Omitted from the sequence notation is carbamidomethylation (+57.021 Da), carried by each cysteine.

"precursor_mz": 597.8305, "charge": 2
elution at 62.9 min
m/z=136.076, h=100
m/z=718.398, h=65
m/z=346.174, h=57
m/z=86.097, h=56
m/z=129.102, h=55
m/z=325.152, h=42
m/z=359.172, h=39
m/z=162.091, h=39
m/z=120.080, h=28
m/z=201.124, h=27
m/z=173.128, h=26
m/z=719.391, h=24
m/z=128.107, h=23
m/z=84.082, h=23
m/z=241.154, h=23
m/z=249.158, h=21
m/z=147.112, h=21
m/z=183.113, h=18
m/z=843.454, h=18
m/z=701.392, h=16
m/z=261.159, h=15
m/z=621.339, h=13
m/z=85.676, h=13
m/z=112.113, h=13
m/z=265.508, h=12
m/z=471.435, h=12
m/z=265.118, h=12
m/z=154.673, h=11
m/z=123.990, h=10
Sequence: VTYIPNFVNK (almost certain)
Calculated monoisotopic mass: 1193.6445 Da
Intensity explained: 67%
Cleavages seen: 5 of 9
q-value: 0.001
Source protein: Alpha-galactosylglucosyldiacylglycerol synthase (cpoA, Q8DPV9)
Protein positions: 163-172
Species: Streptococcus pneumoniae
Interpreted peaks:
84.082 → Imm-K-NH3
86.097 → Imm-L/I
120.080 → Imm-F
129.102 → y1-H2O
136.076 → Imm-Y
147.112 → y1
173.128 → a2
183.113 → b2-H2O
201.124 → b2
261.159 → y2
265.118 → int. TY
346.174 → b3-H2O
359.172 → int. PNF
621.339 → y5
718.398 → y6

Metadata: Species sampled: Streptococcus pneumoniae TIGR4. The study checks for ribosomal protein bL27 and its N-terminal processing in purified 70S ribosomes of Streptococcus pneumoniae. Ribosomes from wild-type TIGR4 are compared with those from a TIGR4 mutant lacking the Prp protease, one run each. The sample: strain: TIGR4; material: purified 70S ribosome; extract: in-gel trypsin digest, three gel slices. Protein cleavage by trypsin. The mass spectrometer was Q Exactive HF.